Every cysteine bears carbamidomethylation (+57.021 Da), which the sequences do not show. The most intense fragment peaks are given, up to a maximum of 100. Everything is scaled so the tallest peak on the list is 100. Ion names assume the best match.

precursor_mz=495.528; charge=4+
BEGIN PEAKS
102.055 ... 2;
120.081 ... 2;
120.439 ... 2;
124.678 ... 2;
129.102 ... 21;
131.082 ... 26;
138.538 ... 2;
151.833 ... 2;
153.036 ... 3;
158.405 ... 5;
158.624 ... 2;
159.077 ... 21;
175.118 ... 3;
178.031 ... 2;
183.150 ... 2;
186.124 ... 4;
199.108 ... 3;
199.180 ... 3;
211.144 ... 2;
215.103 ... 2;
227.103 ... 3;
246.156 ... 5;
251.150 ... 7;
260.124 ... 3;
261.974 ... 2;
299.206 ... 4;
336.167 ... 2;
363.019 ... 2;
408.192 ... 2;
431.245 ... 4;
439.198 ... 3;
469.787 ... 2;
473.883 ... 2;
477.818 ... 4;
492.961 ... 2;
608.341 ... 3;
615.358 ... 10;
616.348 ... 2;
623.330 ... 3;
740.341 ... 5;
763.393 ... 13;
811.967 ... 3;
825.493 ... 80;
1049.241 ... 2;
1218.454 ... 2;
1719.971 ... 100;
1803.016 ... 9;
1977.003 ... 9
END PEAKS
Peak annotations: 615.358: y6, 825.493: y8, 811.967: y15^2, 1719.971: y16, 159.077: b2, 260.124: b3, 129.102: y1-H2O, 1803.016: y17-H2O, 131.082: a2, 183.150: int. LP-CO, 186.124: int. GK, 199.108: int. TP, 211.144: int. LP, 227.103: int. PE, 299.206: int. LGK, 102.055: E immonium
Peptide candidates: {"SATPEQELGKLPLGSRPAK": "fairly high, 90%"}
Mods: none; Molecular formula: C86H147N25O28; Theoretical neutral mass: 1978.0847 Da; Intensity explained: 74%; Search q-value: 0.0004; Source protein: Phosphoenolpyruvate carboxylase (ppc, Q8X743); Position in protein: 684-702; Taxon: Escherichia coli; Neutral mass: 1978.083 Da; Order taken from the database: S1-A2, E5-L11, P12-L13, G14-K19

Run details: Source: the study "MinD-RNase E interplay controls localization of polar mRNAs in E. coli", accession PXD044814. organism=Escherichia coli. Minicells purified and lysed; anti-GFP pull-down of MS2-GFP-bound mRNA-protein complexes; on-bead trypsin digestion, C18 stage tips; nano-UPLC (Easy-nLC1000) 240-min gradient on Q Exactive Plus, HCD; MaxQuant/Perseus analysis. Recorded for this sample: strain: chi1488 (minicell-producing); material: minicells (cell poles); extract: anti-GFP pull-down of MS2-GFP-bound RNA, on-bead tryptic digest. The proteins had been digested by trypsin. Tandem mass spectra were obtained on Q Exactive Plus. These are deconvoluted peaks, so an ion of higher charge, the precursor included, can appear at its 1+ m/z.